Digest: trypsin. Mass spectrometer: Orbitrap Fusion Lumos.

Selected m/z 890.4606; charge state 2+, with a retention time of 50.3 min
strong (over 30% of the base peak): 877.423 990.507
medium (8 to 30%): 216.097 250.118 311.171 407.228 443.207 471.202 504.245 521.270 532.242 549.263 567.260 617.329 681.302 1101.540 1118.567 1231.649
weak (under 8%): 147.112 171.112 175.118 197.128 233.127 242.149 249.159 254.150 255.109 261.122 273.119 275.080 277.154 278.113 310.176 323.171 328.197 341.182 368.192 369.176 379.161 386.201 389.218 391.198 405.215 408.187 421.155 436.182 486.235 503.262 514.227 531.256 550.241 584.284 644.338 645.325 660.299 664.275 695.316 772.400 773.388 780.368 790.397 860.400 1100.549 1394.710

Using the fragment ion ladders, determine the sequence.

In neutral form, the 2+ precursor at m/z 890.4606 has a mass of 1778.907 Da.

y ladder (C-terminus first), start = water + proton (19.018):
y1 147.112: +128.094 = K
y2 310.176: +163.064 = Y
y3 407.228: +97.052 = P
y4 567.260: +160.032 = C(+57.02)
y5 681.302: +114.042 = N
y6 780.368: +99.066 = V
y7 877.423: +97.055 = P
y8 990.507: +113.084 = L/I
y9 1118.567: +128.060 = Q
y10 1231.649: +113.082 = L/I
y11 1394.710: +163.061 = Y
Intact peptide (MH+) less the final y ion: 385.20 = an open gap

From a start of one proton (1.007), the b ions read from the N-terminal end:
b2 171.112: +170.105 = a gap, perhaps A + V, or G + L/I
b4 386.201: +215.089 = a gap, perhaps N + T, or Q + S
b5 549.263: +163.062 = Y

Sequence with mass gaps: <170.105><215.089>YLQLPVNC[Carbamidomethyl]PYK. I and L are not distinguished.

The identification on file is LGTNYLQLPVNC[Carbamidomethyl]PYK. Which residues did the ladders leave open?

- LG: calculated 170.106, observed 170.105
- TN: calculated 215.091, observed 215.089
Its calculated mass is 1778.903 Da, and the precursor gives 1778.907.

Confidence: 99%
Peak labels: 877.423 (y7) | 990.507 (y8) | 407.228 (y3) | 681.302 (y5) | 567.260 (y4) | 1101.540 (y9-NH3) | 1231.649 (y10) | 549.263 (b5) | 1118.567 (y9) | 471.202 (internal PVNC[Carbamidomethyl]) | 311.171 (internal PVN) | 532.242 (b5-NH3) | 216.097 (internal TN) | 521.270 (a5) | 250.118 (internal NY-CO) | 242.149 (internal LQ) | 860.400 (y7-NH3) | 278.113 (internal NY) | 369.176 (b4-NH3) | 531.256 (b5-H2O) | 379.161 (internal TNY) | 391.198 (internal NYL) | 773.388 (b7-NH3) | 436.182 (internal GTNY) | 233.127 (internal PY-CO) | 171.112 (b2) | 147.112 (y1) | 664.275 (y5-NH3) | 273.119 (internal GTN) | 197.128 (internal PV) | 780.368 (y6) | 249.159 (internal YL-CO) | 368.192 (b4-H2O) | 261.122 (internal PY) | 310.176 (y2) | 1394.710 (y11) | 255.109 (internal GTN-H2O) | 277.154 (internal YL) | 645.325 (b6-NH3) | 405.215 (internal YLQ) | 254.150 (b3-H2O) | 275.080 (internal NC[Carbamidomethyl]) | 389.218 (y3-H2O) | 421.155 (internal C[Carbamidomethyl]PY) | 386.201 (b4) | 772.400 (b7-H2O) | 644.338 (b6-H2O)